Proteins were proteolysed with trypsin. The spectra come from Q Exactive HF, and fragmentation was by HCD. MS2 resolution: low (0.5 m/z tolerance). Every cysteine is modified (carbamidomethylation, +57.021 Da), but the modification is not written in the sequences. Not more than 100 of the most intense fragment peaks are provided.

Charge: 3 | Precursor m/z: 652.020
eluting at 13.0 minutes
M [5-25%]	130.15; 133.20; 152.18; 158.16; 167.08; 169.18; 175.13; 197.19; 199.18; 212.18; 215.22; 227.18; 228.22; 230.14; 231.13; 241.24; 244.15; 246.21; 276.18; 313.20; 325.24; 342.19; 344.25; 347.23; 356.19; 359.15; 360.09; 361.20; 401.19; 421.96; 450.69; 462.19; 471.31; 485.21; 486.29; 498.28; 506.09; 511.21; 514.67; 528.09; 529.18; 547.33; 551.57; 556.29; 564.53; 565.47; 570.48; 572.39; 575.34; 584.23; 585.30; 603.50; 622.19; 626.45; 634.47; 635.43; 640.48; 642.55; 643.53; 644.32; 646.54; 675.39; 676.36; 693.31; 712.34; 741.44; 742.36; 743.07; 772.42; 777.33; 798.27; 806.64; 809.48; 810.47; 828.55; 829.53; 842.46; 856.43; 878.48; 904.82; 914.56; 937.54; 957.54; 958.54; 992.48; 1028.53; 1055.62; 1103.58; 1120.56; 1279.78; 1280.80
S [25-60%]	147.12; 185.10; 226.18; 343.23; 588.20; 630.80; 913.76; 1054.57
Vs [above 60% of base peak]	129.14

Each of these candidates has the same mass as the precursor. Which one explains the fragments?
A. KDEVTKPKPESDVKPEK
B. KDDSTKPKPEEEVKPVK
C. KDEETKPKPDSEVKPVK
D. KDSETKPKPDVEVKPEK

Answer: B (KDDSTKPKPEEEVKPVK).

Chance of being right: 99%
Matched peaks: y_1 at 147.12, y_2 at 246.21, y_3 at 343.23, y_4 at 471.31, y_5 at 570.48, y_7 at 828.55, y_8 at 957.54, y_9 at 1054.57, y_9++ at 528.09, y_11 at 1279.78, y_11++ at 640.48, y_15++ at 856.43, y_16++ at 913.76, b_2 at 244.15, b_3 at 359.15, b_5 at 547.33, b_6 at 675.39, b_7 at 772.42, b_8++ at 450.69, b_14++ at 806.64, y_1-H2O at 129.14, y_3-H2O at 325.24, b_2-H2O at 226.18, b_3-NH3 at 342.19, b_6 13C at 676.36, y_7 13C at 829.53, y_9 13C at 1055.62, y_11 13C at 1280.80